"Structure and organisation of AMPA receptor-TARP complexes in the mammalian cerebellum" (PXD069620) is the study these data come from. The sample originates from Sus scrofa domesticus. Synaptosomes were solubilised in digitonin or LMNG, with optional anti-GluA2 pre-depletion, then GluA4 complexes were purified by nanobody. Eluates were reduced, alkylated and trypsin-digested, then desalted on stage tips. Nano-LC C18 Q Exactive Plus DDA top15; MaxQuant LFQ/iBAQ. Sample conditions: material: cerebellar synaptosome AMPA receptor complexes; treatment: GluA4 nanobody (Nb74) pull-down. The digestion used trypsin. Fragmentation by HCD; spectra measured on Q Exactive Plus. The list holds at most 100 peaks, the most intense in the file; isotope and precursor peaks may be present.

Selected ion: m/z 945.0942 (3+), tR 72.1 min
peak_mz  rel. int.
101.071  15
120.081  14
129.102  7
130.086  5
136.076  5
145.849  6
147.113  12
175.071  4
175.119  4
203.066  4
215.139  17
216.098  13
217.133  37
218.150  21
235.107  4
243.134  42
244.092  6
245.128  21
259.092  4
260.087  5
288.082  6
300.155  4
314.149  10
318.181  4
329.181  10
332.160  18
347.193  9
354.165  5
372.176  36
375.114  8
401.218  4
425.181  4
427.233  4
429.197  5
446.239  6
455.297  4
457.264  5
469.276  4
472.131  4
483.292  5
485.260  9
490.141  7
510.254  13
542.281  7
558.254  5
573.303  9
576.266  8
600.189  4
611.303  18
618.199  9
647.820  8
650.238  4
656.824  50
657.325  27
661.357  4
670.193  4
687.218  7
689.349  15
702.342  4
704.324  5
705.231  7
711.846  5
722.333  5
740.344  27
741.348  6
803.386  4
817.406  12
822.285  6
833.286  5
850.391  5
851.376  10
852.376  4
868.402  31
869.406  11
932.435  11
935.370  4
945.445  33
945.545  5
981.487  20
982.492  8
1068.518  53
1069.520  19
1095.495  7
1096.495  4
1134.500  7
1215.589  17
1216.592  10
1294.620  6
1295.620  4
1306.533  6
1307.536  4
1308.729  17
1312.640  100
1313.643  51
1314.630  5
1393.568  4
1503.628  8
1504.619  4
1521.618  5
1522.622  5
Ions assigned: 147.113: y1+, 218.150: y2+, 347.193: y3+, 510.254: y4+, 611.303: y5+, 740.344: y6+, 868.402: y7+, 981.487: y8+, 1068.518: y9+, 1215.589: y10+, 1312.640: y11+, 656.824: y11++, 850.391: y15++, 243.134: b2+, 372.176: b3+, 485.260: b4+, 542.281: b5+, 689.349: b6+, 817.406: b7+, 932.435: b8+, 1134.500: b10+, 1306.533: b12+, 1393.568: b13+, 1521.618: b14+, 129.102: y1-H2O+, 130.086: y1-NH3+, 329.181: y3-H2O+, 722.333: y6-H2O+, 851.376: y7-NH3+, 1294.620: y11-H2O+, 647.820: y11-H2O++, 711.846: y12-H2O++, 354.165: b3-H2O+, 1503.628: b14-H2O+, 215.139: a2+, 457.264: a4+, 661.357: a6+, 175.071: int(DS-CO), 203.066: int(DS), 216.098: int(SQ), 217.133: int(PF-CO), 235.107: int(FS), 244.092: int(QD), 245.128: int(PF), 259.092: int(EE), 260.087: int(SDG), 288.082: int(DGD), 300.155: int(ELG), 314.149: int(PFS-H2O), 318.181: int(LGF), 332.160: int(PFS), 375.114: int(DSDG), 429.197: int(EELG), 446.239: int(LGFQ), 573.303: int(PFSLQ), 702.342: int(PFSLQE), 101.071: Q immonium, 120.081: F immonium, 136.076: Y immonium, 657.325: y11++ isotope, 741.348: y6+ isotope, 852.376: y7-NH3+ isotope, 869.406: y7+ isotope, 982.492: y8+ isotope, 1069.520: y9+ isotope, 1216.592: y10+ isotope, 1295.620: y11-H2O+ isotope, 1307.536: b12+ isotope, 1313.643: y11+ isotope, 1522.622: b14+ isotope
Possible peptides:
1. LEELGFQDSDGDSQPFSLQETYEAK - secure, 99%
Calculated mass: 2832.2614 Da; Precursor mass error: -0.2 ppm